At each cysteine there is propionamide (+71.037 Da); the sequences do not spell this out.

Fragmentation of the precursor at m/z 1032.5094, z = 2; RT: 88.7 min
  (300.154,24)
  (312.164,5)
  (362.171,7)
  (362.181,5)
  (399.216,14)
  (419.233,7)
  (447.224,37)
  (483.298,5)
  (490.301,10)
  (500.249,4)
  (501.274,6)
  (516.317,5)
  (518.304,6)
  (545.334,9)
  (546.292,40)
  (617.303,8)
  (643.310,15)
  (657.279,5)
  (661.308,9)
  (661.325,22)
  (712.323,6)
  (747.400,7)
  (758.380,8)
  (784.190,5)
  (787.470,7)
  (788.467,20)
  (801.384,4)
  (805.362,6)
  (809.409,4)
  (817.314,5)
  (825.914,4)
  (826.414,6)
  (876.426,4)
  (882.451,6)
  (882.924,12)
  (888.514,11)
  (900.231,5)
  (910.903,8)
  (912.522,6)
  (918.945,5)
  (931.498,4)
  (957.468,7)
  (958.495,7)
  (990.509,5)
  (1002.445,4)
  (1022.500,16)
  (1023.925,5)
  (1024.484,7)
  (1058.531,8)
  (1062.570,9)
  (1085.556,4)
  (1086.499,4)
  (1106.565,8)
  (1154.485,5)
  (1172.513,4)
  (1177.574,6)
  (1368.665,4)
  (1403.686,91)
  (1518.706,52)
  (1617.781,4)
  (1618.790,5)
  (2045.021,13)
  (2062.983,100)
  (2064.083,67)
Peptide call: DLAFVDPEDCTPLSTITR
Confidence: 99%
Mods: only the fixed ones | Calculated mass: 2062.9881 Da | Precursor error: +7.8 ppm | Protein: Metal transporter CNNM3 (CNNM3, Q8NE01) | Position in protein: 367-384 | Species: Homo sapiens
What each peak is:
| m/z | ion |
|---|---|
| 300.154 | b3 |
| 362.171 | FVD internal |
| 419.233 | a4 |
| 447.224 | b4 |
| 490.301 | y4 |
| 546.292 | b5 |
| 643.310 | b6-H2O |
| 661.325 | b6 |
| 758.380 | b7 |
| 787.470 | y7 |
| 809.409 | y14++ |
| 882.924 | y15++ |
| 888.514 | y8 |
| 1002.445 | b9 |
| 1062.570 | y9 |
| 1177.574 | y10 |
| 1403.686 | y12 |
| 1518.706 | y13 |
| 1617.781 | y14 |
| 1618.790 | y14 M+1 |

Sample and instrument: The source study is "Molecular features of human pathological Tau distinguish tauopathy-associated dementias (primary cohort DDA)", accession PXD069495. The sample originates from Homo sapiens. Cleaved with trypsin. The instrument used was timsTOF Pro.